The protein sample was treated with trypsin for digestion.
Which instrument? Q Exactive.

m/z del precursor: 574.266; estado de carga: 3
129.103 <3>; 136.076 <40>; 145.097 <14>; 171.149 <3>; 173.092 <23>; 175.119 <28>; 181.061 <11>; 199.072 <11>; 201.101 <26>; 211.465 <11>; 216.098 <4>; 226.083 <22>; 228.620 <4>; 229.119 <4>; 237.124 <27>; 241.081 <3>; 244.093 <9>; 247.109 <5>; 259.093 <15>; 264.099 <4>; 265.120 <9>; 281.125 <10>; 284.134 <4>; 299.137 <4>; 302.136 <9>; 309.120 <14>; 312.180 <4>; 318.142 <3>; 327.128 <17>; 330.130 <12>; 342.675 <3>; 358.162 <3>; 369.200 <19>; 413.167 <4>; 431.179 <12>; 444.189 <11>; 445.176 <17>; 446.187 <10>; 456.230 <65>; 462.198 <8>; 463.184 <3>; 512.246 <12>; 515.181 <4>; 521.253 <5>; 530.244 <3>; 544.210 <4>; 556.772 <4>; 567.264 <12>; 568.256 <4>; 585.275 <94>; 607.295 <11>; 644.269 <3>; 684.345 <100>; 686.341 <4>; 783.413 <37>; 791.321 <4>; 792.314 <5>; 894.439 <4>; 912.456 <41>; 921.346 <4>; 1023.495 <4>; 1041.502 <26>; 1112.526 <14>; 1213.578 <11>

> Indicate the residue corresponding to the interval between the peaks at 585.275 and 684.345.
The two peaks differ by 99.070; this matches valine (V), residue mass 99.068.

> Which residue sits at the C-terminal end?
Arginine (R).

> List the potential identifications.
* ENTYTAEEVVESGHR (confidence 0.99)

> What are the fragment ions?
136.076 immonium Y | 145.097 internal TA-CO | 173.092 internal TA | 175.119 y1 | 216.098 a2 | 226.083 b2-H2O | 228.620 y4++ | 229.119 internal EV | 237.124 internal TY-CO | 241.081 internal EE-H2O | 244.093 b2 | 247.109 internal TY-H2O | 259.093 internal EE | 265.120 internal TY | 284.134 y5-H2O++ | 302.136 internal TAE | 312.180 y2 | 327.128 b3-H2O | 330.130 internal AEE | 342.675 y6++ | 358.162 internal EEV | 369.200 y3 | 431.179 internal TAEE | 456.230 y4 | 512.246 y9-H2O++ | 521.253 y9++ | 556.772 y10++ | 567.264 y5-H2O | 568.256 p-H2O+++ | 585.275 y5 | 607.295 y11++ | 684.345 y6 | 783.413 y7 | 791.321 b7-H2O | 792.314 b7-NH3 | 894.439 y8-H2O | 912.456 y8 | 921.346 b8-NH3 | 1023.495 y9-H2O | 1041.502 y9 | 1112.526 y10 | 1213.578 y11

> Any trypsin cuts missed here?
No site was missed.

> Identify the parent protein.
DUF1134 domain-containing protein (BruAb1_1583, Q57BS6), residues 38 to 52.

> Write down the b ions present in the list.
b2.

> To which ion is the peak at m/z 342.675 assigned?
The m/z 342.675 peak is y6++, meaning the last 6 residues (VESGHR), charge 2+.